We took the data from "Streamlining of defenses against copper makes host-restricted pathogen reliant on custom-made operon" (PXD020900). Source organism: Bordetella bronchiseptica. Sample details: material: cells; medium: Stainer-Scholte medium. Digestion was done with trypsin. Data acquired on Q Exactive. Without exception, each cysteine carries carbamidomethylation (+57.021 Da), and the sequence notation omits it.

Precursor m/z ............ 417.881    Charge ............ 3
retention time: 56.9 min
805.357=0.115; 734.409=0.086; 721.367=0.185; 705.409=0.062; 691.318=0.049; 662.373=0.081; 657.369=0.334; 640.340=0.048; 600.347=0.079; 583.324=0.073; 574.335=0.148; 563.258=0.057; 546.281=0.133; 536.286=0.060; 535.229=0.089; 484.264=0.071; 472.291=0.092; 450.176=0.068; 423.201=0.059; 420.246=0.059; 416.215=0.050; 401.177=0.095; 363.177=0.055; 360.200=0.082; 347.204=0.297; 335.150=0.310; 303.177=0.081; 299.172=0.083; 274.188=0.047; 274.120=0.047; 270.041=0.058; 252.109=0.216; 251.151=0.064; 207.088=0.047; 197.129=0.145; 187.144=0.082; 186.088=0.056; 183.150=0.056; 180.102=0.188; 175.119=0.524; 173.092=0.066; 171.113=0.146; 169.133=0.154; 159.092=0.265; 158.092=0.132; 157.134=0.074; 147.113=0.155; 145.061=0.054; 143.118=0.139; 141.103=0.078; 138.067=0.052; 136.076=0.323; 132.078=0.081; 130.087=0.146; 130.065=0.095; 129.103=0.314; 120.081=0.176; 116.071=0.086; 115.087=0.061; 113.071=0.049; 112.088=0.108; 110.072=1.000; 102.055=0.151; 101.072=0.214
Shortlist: {"VPLHNGALDCR": 0.99}
Modifications: only the fixed ones | Protein match: RNA methylase, PF01170 family (L490_3464, A0ABR4RIM5) | Position in protein: 473-483 | Species: Bordetella bronchiseptica | Measured neutral mass: 1250.621 Da | Residues whose order the peaks leave open: V1-P2, L3-H4, G6-A7
Assignments:
175.119 y1
335.150 y2
450.176 y3
563.258 y4
691.318 y6
805.357 y7
197.129 b2
158.092 y1-NH3
169.133 a2
110.072 immonium H
112.088 immonium R-NH3